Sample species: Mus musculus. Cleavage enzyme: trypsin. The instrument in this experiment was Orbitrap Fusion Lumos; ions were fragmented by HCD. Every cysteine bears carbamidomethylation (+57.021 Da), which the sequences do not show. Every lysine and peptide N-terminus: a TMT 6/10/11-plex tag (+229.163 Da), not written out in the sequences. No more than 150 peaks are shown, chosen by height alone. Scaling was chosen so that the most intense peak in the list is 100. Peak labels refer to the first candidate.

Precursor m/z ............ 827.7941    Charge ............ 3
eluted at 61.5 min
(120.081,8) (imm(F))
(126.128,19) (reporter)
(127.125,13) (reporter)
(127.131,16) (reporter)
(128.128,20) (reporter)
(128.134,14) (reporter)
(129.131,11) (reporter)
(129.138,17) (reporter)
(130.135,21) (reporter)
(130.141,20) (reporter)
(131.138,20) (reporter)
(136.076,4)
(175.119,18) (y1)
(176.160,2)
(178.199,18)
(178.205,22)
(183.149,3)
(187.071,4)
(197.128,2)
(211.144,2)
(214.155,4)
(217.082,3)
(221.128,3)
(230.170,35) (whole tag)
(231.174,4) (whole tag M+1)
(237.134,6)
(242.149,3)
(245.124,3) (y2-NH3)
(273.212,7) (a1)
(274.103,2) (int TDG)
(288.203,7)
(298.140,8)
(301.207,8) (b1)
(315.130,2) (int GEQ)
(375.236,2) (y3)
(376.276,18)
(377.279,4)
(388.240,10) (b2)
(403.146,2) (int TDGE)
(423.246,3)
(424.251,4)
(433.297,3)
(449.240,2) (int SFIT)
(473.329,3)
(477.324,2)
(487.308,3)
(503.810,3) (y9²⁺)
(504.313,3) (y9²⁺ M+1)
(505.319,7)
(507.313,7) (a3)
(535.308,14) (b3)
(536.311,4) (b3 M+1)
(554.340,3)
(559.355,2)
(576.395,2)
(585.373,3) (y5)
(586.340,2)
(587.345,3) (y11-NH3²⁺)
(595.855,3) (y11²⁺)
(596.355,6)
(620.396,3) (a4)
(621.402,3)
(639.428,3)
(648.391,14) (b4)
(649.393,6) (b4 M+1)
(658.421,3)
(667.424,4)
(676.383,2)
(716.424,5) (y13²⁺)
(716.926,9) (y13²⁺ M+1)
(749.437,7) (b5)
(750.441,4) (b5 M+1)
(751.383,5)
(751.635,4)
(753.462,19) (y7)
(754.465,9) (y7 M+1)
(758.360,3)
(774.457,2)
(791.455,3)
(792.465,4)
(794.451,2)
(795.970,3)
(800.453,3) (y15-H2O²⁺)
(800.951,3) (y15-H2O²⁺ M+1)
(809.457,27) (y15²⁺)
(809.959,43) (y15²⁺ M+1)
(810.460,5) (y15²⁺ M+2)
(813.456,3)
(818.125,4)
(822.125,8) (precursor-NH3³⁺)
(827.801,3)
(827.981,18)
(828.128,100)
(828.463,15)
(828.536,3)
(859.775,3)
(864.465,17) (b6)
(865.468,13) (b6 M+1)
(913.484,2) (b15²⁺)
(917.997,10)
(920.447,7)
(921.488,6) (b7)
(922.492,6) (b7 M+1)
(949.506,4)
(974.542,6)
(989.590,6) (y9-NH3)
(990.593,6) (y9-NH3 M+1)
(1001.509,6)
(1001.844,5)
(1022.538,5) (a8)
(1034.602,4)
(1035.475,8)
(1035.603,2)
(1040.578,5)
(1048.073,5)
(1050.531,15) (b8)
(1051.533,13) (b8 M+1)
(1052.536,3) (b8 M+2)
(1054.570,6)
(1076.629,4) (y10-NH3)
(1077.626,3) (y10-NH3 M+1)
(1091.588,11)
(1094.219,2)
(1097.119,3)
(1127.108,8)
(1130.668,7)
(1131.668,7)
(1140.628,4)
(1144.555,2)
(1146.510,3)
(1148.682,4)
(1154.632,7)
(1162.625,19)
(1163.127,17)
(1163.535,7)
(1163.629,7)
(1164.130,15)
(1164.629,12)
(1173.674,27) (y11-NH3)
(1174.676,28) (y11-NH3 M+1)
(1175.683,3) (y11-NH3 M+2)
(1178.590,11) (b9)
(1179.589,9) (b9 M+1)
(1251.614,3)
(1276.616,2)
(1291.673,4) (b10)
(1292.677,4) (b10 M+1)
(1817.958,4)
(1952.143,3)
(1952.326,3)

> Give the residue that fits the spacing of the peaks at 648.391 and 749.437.
A gap of 101.046 fits threonine (T), residue mass 101.048.

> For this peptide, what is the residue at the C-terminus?
Residue: arginine (R).

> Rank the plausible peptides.
ASFITDGEQLPSPRPAPLLSR
Match confidence: confident
Close rivals: none in contention

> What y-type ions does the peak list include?
y1, y3, y5, y7, y9, y11, y13 and y15.